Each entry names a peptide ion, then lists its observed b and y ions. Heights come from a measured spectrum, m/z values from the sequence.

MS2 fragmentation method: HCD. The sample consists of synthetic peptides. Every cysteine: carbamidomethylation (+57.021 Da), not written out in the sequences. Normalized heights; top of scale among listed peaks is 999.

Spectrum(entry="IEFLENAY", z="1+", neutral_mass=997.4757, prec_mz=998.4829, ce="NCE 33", mz=[182.081, 243.134, 253.118, 367.161, 390.202, 496.204, 503.286, 632.329, 746.372, 817.409], I=[50, 999, 80, 50, 989, 30, 110, 100, 40, 150], assignment=["y1", "b2", "y2", "y3", "b3", "y4", "b4", "b5", "b6", "b7"])

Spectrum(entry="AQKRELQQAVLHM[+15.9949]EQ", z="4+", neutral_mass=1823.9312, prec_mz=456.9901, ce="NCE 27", mz=[110.071, 147.076, 200.103, 285.500, 307.174, 328.186, 351.865, 363.716, 423.154, 427.746, 468.269, 491.775, 517.280, 527.294, 542.619, 560.213, 560.295, 576.828, 613.342, 633.370, 673.297, 701.899, 726.426, 772.366, 843.403, 854.484, 1265.732], I=[130, 140, 150, 50, 10, 140, 50, 30, 50, 380, 260, 639, 619, 619, 10, 50, 999, 160, 20, 180, 170, 120, 40, 70, 20, 70, 20], assignment=["immonium H", "y1", "b2", "b7^3", "b5^2", "b8^3", "b9^3", "b6^2", "y3", "b7^2", "b12^3", "b8^2", "b13^3", "b9^2", "y13^3", "y4", "b14^3", "b10^2", "b5", "b11^2", "y5", "b12^2", "b6", "y6", "y7", "b7", "b11"])

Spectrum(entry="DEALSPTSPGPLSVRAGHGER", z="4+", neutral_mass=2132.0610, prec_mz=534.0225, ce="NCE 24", mz=[245.077, 316.114, 393.551, 429.198, 444.909, 473.920, 484.755, 507.602, 516.230, 539.953, 541.297, 568.964, 589.823, 606.659, 618.334, 630.338, 666.860, 710.376, 714.330, 760.900, 801.362, 809.426, 852.942], I=[300, 380, 70, 100, 430, 80, 30, 20, 110, 999, 20, 659, 90, 10, 150, 20, 669, 260, 20, 130, 20, 110, 40], assignment=["b2", "b3", "y11^3", "b4", "y13^3", "y14^3", "y9^2", "y15^3", "b5", "y16^3", "y10^2", "y17^3", "y11^2", "y18^3", "y12^2", "y19^3", "y13^2", "y14^2", "b7", "y15^2", "b8", "y16^2", "y17^2"])

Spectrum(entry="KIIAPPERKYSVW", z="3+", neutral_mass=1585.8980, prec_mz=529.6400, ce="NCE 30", mz=[205.097, 242.186, 304.166, 355.270, 426.307, 532.780, 581.306, 598.861, 616.825, 642.377, 673.367, 691.911, 729.909, 1064.552, 1161.605, 1232.642], I=[519, 90, 60, 50, 120, 40, 999, 20, 350, 50, 559, 160, 300, 60, 80, 30], assignment=["y1", "b2", "y2", "b3", "b4", "y8^2", "y9^2", "b10^2", "y10^2", "b11^2", "y11^2", "b12^2", "y12^2", "y8", "y9", "y10"])

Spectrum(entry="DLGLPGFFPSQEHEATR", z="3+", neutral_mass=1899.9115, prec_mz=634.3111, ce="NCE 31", mz=[175.119, 229.118, 276.167, 286.140, 307.156, 347.204, 399.224, 476.246, 479.223, 527.749, 601.283, 613.305, 674.818, 703.328, 742.348, 751.855, 870.406, 957.438, 1054.491, 1201.560, 1348.628, 1405.650], I=[30, 430, 20, 999, 10, 50, 80, 40, 40, 370, 220, 80, 60, 100, 60, 739, 40, 100, 799, 80, 20, 20], assignment=["y1", "b2", "y2", "b3", "y5^2", "y3", "b4", "y4", "y8^2", "y9^2", "y10^2", "y5", "y11^2", "y12^2", "y6", "y13^2", "y7", "y8", "y9", "y10", "y11", "y12"])

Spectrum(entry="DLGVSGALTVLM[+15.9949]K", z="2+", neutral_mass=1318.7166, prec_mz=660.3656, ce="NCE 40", mz=[147.113, 229.118, 286.140, 294.148, 385.208, 407.232, 506.301, 607.348, 720.432, 791.470, 848.491, 935.523, 1091.613], I=[110, 839, 999, 280, 50, 270, 100, 120, 50, 20, 50, 120, 20], assignment=["y1", "b2", "b3", "y2", "b4", "y3", "y4", "y5", "y6", "y7", "y8", "y9", "y11"])

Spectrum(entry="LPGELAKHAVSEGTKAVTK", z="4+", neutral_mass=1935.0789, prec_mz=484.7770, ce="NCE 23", mz=[147.113, 211.144, 352.719, 409.895, 476.272, 510.292, 545.809, 575.988, 597.332, 608.339, 614.338], I=[29, 59, 59, 176, 59, 29, 59, 441, 29, 999, 59], assignment=["y1", "b2", "y7^2", "y12^3", "y14^3", "b5", "y11^2", "y17^3", "b18^3", "y18^3", "y12^2"])